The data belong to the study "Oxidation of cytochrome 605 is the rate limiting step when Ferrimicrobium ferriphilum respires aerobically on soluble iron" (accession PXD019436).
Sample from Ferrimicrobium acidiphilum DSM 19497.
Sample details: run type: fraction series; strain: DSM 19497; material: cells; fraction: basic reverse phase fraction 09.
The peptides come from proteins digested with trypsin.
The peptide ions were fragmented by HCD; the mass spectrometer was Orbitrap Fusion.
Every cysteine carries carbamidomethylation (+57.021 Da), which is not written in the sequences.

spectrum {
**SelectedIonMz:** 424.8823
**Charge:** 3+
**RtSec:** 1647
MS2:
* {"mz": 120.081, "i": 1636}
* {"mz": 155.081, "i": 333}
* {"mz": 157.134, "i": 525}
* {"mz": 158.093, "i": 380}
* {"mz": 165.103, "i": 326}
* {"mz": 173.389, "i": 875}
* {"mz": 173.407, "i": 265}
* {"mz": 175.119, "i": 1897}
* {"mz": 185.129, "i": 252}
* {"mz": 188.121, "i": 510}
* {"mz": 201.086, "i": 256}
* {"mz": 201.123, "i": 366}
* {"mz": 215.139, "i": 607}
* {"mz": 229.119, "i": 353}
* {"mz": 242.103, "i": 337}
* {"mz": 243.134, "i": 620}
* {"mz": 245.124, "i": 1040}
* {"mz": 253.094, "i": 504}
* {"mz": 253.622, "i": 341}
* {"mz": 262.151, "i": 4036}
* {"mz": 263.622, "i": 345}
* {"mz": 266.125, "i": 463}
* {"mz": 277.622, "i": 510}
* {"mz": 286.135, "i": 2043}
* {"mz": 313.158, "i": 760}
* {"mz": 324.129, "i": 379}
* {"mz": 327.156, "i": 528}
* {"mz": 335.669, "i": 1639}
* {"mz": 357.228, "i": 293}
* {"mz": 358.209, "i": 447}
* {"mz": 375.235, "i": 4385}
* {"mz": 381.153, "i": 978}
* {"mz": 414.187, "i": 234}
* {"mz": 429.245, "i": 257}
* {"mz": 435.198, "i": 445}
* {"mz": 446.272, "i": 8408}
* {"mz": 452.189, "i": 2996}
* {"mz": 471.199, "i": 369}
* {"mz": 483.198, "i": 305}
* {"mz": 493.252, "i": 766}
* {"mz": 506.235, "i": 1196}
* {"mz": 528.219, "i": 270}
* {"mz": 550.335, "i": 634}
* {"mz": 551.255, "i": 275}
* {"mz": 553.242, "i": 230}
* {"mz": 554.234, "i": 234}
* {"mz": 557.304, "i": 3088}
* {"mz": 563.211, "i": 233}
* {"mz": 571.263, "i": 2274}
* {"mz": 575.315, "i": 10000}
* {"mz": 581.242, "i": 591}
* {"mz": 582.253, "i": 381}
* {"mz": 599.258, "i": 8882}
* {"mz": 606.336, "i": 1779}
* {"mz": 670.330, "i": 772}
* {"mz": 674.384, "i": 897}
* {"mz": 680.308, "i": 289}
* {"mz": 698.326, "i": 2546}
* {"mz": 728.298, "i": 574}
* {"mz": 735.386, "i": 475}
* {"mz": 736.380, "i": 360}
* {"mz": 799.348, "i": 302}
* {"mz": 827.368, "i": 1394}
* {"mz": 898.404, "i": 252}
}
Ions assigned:
| m/z | ion |
|---|---|
| 175.119 | y1+ |
| 262.151 | y2+ |
| 375.235 | y3+ |
| 188.121 | y3++ |
| 446.272 | y4+ |
| 575.315 | y5+ |
| 674.384 | y6+ |
| 266.125 | b3+ |
| 381.153 | b4+ |
| 452.189 | b5+ |
| 599.258 | b6+ |
| 698.326 | b7+ |
| 827.368 | b8+ |
| 414.187 | b8++ |
| 898.404 | b9+ |
| 158.093 | y1-NH3+ |
| 245.124 | y2-NH3+ |
| 357.228 | y3-H2O+ |
| 358.209 | y3-NH3+ |
| 429.245 | y4-NH3+ |
| 557.304 | y5-H2O+ |
| 581.242 | b6-H2O+ |
| 571.263 | a6+ |
| 670.330 | a7+ |
| 157.134 | internal AL-CO |
| 185.129 | internal AL |
| 201.086 | internal EA |
| 201.123 | internal LS |
| 229.119 | internal VE |
| 253.094 | internal HD |
| 324.129 | internal AHD |
| 471.199 | internal HDAF |
| 120.081 | F immonium |
Plausible peptides:
1. GAHDAFVEALSR (99%)
Mods: none
Chemical formula: C55H85N17O18
Precursor mass error: -0.6 ppm
Matched intensity: 77%
Cleavages seen: 9 of 11
Source protein: Gamma-aminobutyraldehyde dehydrogenase (prr, A0A0D8FY51)
Location: 293-304
Measured neutral mass: 1271.625 Da
Residues whose order the peaks leave open: G1-H3